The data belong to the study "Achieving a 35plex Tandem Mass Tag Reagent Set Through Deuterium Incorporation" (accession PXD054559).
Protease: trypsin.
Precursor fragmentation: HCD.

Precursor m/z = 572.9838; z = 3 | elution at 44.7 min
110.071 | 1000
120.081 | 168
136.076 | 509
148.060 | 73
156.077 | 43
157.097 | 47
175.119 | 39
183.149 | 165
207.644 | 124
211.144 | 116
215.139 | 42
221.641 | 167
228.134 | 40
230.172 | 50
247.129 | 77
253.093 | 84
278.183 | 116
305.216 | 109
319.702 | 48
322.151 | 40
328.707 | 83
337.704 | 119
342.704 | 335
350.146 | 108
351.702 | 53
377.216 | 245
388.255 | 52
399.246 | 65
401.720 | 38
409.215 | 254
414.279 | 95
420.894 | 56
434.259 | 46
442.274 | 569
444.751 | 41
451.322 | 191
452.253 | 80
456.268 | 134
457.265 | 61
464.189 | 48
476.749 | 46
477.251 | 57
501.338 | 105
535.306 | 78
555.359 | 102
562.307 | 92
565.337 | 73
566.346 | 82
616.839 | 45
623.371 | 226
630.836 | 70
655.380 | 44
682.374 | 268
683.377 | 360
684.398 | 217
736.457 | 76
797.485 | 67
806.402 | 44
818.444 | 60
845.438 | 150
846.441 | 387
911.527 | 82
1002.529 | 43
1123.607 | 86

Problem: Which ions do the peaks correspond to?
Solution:
imm H 110.071
y1 148.060
int. PI-CO 183.149
int. PI 211.144
b1++ 221.641
int. IN 228.134
y2 247.129
int. DH 253.093
b2++ 278.183
intact tag 305.216
b3++ 342.704
int. PDH 350.146
b4++ 399.246
a1 414.279
b1 442.274
b5++ 456.268
y4 457.265
int. NPDH 464.189
b2 555.359
b7++ 562.307
b8++ 630.836
b3 684.398
b4 797.485
y7 806.402
b5 911.527
b7 1123.607

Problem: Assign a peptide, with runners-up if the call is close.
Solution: [TMTpro]-HLEINPDHPIVE
ID confidence: 90%

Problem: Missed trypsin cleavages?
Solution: No missed sites.

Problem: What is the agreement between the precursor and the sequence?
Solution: The m/z calculates to 572.9795, so the error is +7.5 ppm.

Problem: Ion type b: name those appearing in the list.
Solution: b1, b2, b3, b4, b5, b7 and b8.

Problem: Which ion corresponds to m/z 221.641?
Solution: m/z 221.641 is assigned as b1++, that is, the first residue (H), charge 2+.